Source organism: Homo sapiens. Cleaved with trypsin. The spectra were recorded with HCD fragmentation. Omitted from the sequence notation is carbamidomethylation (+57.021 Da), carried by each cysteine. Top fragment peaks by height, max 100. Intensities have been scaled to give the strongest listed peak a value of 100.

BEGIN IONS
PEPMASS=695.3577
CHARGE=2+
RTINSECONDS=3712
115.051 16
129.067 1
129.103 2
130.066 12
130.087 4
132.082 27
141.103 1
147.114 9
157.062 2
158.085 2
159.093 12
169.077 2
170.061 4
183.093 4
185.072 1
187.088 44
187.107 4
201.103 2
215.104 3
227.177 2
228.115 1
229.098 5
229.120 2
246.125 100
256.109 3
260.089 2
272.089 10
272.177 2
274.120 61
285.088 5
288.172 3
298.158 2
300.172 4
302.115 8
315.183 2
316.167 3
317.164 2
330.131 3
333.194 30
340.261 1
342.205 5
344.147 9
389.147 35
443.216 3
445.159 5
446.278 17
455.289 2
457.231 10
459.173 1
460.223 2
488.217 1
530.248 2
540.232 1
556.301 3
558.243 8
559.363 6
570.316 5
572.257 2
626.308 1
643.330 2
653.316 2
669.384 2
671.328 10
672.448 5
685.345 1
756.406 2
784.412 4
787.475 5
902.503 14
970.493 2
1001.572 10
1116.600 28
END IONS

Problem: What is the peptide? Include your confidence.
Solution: SWDVDDLLLWK
Match probability: 0.99

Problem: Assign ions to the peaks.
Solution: 147.11 -> y1, 333.19 -> y2, 446.28 -> y3, 559.36 -> y4, 672.45 -> y5, 787.48 -> y6, 902.50 -> y7, 1001.57 -> y8, 1116.60 -> y9, 274.12 -> b2, 389.15 -> b3, 488.22 -> b4, 129.10 -> y1-18, 130.09 -> y1-17, 315.18 -> y2-18, 316.17 -> y2-17, 643.33 -> y10-17^2, 256.11 -> b2-18, 246.13 -> a2, 460.22 -> a4, 187.11 -> int. DV-28, 215.10 -> int. DV, 227.18 -> int. LL, 229.12 -> int. DL, 272.18 -> int. LW-28, 300.17 -> int. LW, 302.12 -> int. WD, 330.13 -> int. DVD, 340.26 -> int. LLL, 342.21 -> int. DLL, 344.15 -> int. DDL, 443.22 -> int. VDDL, 445.16 -> int. DVDD, 455.29 -> int. DLLL, 457.23 -> int. DDLL, 159.09 -> immonium W

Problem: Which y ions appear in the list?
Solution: y1, y2, y3, y4, y5, y6, y7, y8 and y9.

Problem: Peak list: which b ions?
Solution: b2, b3 and b4.